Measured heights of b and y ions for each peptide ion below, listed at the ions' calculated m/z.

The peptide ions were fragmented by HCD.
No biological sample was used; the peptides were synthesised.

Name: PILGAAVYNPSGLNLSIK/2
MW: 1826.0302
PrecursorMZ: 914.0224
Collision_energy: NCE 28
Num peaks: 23
147.113 13 y_1
211.144 66 b_2
260.197 8 y_2
324.228 34 b_3
347.229 17 y_3
381.250 24 b_4
452.287 31 b_5
460.313 8 y_4
523.324 80 b_6
574.356 11 y_5
622.392 50 b_7
744.461 8 y_7
785.456 19 b_8
808.954 5 y_16++
831.493 5 y_8
899.499 23 b_9
928.546 100 y_9
1042.589 54 y_10
1205.652 85 y_11
1304.721 41 y_12
1375.758 34 y_13
1503.817 28 y_15
1616.901 12 y_16

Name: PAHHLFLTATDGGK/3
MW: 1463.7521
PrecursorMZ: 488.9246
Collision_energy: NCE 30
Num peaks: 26
131.081 4 y_3++
147.113 28 y_1
169.097 10 b_2
204.134 8 y_2
222.111 13 b_4++
239.119 4 y_5++
261.156 51 y_3
278.653 42 b_5++
306.156 11 b_3
352.187 59 b_6++
376.183 18 y_4
408.729 20 b_7++
443.215 47 b_4
459.253 9 b_8++
477.230 50 y_5
494.772 5 b_9++
548.267 60 y_6
556.299 30 b_5
580.309 12 y_11++
648.838 16 y_12++
649.315 100 y_7
703.367 34 b_6
762.399 43 y_8
816.452 13 b_7
909.468 25 y_9
1022.552 7 y_10

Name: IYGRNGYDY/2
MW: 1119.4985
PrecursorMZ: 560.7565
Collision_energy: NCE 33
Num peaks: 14
182.081 33 y_1
277.155 6 b_2
297.108 15 y_2
334.176 1 b_3
470.220 2 b_8++
490.277 3 b_4
504.215 2 y_8++
604.320 2 b_5
661.342 7 b_6
787.337 2 y_6
824.405 17 b_7
844.358 100 y_7
939.432 35 b_8
1007.422 81 y_8

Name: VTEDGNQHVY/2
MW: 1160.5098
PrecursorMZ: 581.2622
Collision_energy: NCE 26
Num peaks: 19
182.081 6 y_1
201.123 60 b_2
281.150 5 y_2
330.166 2 b_3
418.208 9 y_3
441.191 9 b_8++
445.193 8 b_4
481.204 14 y_8++
490.725 12 b_9++
531.728 36 y_9++
546.267 6 y_4
660.310 4 y_5
717.331 22 y_6
744.316 2 b_7
832.358 53 y_7
881.375 10 b_8
961.401 100 y_8
980.443 3 b_9
1062.449 39 y_9

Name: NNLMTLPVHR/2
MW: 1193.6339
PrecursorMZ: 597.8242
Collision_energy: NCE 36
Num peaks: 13
175.119 31 y_1
229.093 100 b_2
311.195 1 y_5++
312.178 10 y_2
342.177 52 b_3
411.246 3 y_3
427.239 1 y_7++
508.299 83 y_4
574.265 2 b_5
621.383 30 y_5
722.431 90 y_6
853.471 99 y_7
966.555 31 y_8

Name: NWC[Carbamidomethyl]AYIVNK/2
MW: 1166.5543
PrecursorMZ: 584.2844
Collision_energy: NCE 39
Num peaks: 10
147.113 29 y_1
261.156 100 y_2
301.130 24 b_2
360.224 68 y_3
461.160 15 b_3
473.308 31 y_4
532.197 2 b_4
636.372 21 y_5
707.409 25 y_6
867.439 23 y_7

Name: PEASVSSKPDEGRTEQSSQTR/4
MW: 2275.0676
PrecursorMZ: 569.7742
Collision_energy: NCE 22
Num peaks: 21
227.103 34 b_2
298.140 23 b_3
385.172 3 b_4
393.703 12 b_8++
484.240 5 b_5
497.566 33 y_13+++
499.743 6 b_10++
540.264 3 y_14+++
569.275 100 y_15+++
571.272 6 b_6
575.284 10 y_10++
595.947 2 b_17+++
598.286 22 y_16+++
631.308 15 y_17+++
639.805 10 y_11++
658.304 4 b_7
660.319 22 y_18+++
683.998 100 y_19+++
727.012 31 y_20+++
745.845 49 y_13++
786.399 7 b_8

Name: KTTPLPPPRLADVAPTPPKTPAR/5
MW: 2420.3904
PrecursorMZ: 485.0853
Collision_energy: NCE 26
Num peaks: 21
175.119 3 y_1
271.171 1 b_5++
319.697 1 b_6++
322.191 1 y_9+++
331.198 10 b_3
335.206 2 y_6++
383.732 36 y_7++
428.250 26 b_4
444.257 1 y_4
482.782 13 y_9++
518.301 4 y_10++
541.334 23 b_5
562.993 13 y_16+++
567.835 3 y_11++
595.344 49 y_17+++
627.695 100 y_18+++
644.375 9 b_12++
669.404 7 y_6
693.909 7 b_13++
766.457 10 y_7
964.557 2 y_9

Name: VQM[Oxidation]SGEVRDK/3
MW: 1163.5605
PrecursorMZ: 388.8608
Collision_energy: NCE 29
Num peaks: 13
147.113 68 y_1
228.134 50 b_2
259.158 44 y_4++
262.140 10 y_2
352.190 37 y_6++
395.706 89 y_7++
418.241 36 y_3
469.224 100 y_8++
517.309 74 y_4
533.253 24 y_9++
646.352 23 y_5
703.373 70 y_6
790.405 99 y_7

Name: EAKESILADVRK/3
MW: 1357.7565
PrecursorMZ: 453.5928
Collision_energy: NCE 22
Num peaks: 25
201.087 3 b_2
201.645 15 y_3++
259.158 6 y_4++
294.677 34 y_5++
303.214 3 y_2
329.182 1 b_3
329.674 2 b_6++
351.219 57 y_6++
386.216 6 b_7++
402.282 29 y_3
407.761 2 y_7++
421.735 2 b_8++
451.277 6 y_8++
479.248 1 b_9++
515.798 12 y_9++
517.309 52 y_4
545.257 7 b_5
579.846 21 y_10++
588.346 100 y_5
606.833 7 b_11++
615.364 4 y_11++
658.341 29 b_6
701.430 23 y_6
771.425 5 b_7
957.489 2 b_9